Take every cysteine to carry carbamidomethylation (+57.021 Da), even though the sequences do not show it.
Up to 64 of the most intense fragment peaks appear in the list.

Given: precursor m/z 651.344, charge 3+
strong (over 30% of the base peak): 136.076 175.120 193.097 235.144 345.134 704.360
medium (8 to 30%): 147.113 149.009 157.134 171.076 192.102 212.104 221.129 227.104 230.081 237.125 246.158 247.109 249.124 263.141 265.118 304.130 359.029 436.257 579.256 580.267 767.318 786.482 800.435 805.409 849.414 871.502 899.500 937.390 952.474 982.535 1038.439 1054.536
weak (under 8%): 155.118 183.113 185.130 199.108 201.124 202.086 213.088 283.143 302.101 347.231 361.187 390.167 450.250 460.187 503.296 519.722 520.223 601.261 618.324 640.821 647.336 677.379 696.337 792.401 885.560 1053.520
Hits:
1) KLRDETGVTFTGGQDSLK (90%)
Molecular formula: C83H138N24O30; Source protein: Serine-pyruvate aminotransferase (aspAT, Q1PXR8); Order not shown by the fragments: K1-G7, G13-D15, S16-L17
Matched peaks:
y(1) 147.113
y(3) 347.231
y(6) 647.336
y(7) 704.360
y(8) 805.409
y(9) 952.474
y(10) 1053.520
b(7) 800.435
b(8) 899.500
b(8)^2 450.250
b(9)-H2O 982.535
a(8) 871.502

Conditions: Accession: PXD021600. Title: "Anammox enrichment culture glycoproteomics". The study's record names Candidatus Kuenenia stuttgartensis and Candidatus Brocadia sapporoensis. The digesting enzyme was trypsin. The mass spectrometer used was Q Exactive, with HCD as the fragmentation method.